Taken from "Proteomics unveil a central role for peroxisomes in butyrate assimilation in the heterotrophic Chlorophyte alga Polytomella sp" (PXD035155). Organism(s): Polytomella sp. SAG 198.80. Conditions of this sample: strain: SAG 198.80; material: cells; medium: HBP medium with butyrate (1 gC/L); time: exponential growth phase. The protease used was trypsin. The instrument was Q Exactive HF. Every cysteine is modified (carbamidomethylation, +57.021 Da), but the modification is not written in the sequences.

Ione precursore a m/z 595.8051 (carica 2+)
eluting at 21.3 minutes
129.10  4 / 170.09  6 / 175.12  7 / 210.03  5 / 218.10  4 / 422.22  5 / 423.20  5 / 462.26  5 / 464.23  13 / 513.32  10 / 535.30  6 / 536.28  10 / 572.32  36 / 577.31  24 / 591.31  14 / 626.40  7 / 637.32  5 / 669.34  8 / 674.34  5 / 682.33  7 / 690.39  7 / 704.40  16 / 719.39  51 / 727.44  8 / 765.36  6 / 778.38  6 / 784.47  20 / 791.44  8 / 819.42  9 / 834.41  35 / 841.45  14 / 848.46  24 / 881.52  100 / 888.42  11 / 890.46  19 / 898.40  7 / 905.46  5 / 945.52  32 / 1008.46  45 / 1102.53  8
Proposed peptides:
1. NMPGTIIAM(+15.99)AR, confident
Elemental formula: C49H87N15O15S2 | Mass error: +0.8 ppm | Share of listed intensity explained: 43% | Protein: dihydroxy-acid dehydratase (PPAR00522_LOCUS10829, A0A7S0YG48) | Residues whose order the peaks leave open: N1-M2, A8-A10
Ions assigned:
881.52 y9-CH4SO
945.52 y9
577.31 y5
848.46 y8
784.47 y8-CH4SO
464.23 y4
513.32 y5-CH4SO
727.44 y7-CH4SO
791.44 y7
690.39 y6
175.12 y1
626.40 y6-CH4SO
218.10 a2